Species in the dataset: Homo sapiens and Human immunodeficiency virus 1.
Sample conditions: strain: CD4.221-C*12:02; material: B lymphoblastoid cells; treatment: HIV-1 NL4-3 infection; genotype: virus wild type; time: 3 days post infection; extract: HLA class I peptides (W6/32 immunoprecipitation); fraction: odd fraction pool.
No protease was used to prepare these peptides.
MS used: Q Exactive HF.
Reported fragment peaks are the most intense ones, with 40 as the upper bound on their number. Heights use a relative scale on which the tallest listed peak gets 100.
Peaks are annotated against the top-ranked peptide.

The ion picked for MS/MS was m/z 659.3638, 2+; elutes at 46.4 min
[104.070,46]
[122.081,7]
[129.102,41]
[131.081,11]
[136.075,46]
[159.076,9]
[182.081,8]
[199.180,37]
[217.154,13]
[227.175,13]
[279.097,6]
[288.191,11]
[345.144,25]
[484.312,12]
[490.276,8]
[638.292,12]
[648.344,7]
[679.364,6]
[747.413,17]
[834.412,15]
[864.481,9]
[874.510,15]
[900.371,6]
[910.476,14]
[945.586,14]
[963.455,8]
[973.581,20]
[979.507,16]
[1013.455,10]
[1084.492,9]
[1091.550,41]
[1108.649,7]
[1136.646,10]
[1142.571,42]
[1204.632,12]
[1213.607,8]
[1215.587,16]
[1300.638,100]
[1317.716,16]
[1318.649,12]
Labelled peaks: 182.081 -> y1 +Y; 345.144 -> y2 +Y; 638.292 -> y5 +HGV; 834.412 -> y7 +PV; 963.455 -> y8 +E; 1091.550 -> y9 +K; 1204.632 -> y10 +L; 227.175 -> b2 +IL; 484.312 -> b4 +KE; 874.510 -> b8; 973.581 -> b9 +V; 1136.646 -> b10 +Y; 199.180 -> a2; 945.586 -> a9; 1108.649 -> a10; 1317.716 -> precursor; 490.276 -> int(PVHGV); 136.075 -> immonium Y
Sequences that fit:
#1 ILKEPVHGVYY | near certain
PTMs: none | Molecular formula: C64H96N14O16 | Calculated mass: 1316.7129 Da | Mass error: +0.1 ppm | Share of listed intensity explained: 43% | Cleavages seen: 8 of 10 | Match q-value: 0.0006 | Measured neutral mass: 1316.713 Da